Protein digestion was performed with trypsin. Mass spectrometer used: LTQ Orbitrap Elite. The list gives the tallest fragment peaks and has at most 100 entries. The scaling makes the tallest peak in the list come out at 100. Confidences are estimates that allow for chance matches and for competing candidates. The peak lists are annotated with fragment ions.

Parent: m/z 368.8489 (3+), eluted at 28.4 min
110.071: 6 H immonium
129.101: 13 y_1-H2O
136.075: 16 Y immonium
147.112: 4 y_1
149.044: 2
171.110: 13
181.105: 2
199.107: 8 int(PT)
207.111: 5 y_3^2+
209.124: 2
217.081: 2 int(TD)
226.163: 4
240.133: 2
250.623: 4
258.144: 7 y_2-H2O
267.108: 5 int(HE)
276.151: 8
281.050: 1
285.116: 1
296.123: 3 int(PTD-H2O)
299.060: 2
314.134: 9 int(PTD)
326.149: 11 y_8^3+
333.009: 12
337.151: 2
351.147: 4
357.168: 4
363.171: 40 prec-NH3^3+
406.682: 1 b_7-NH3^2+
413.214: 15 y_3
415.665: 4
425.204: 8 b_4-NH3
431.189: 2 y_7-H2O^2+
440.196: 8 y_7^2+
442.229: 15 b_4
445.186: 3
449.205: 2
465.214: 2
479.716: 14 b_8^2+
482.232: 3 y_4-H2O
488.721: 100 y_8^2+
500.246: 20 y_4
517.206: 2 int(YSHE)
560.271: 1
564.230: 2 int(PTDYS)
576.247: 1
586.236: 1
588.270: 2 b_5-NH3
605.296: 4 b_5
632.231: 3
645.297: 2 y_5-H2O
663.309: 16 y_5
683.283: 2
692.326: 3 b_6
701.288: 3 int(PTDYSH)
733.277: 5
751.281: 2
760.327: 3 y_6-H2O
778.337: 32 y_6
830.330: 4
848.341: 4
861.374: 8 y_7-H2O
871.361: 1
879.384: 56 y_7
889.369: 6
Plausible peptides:
1) KPTDYSHEK: 99%
Error: +0.1 ppm | Explained intensity: 81% | Backbone bonds with an ion: 7 of 8 | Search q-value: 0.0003 | Observed mass: 1103.525 Da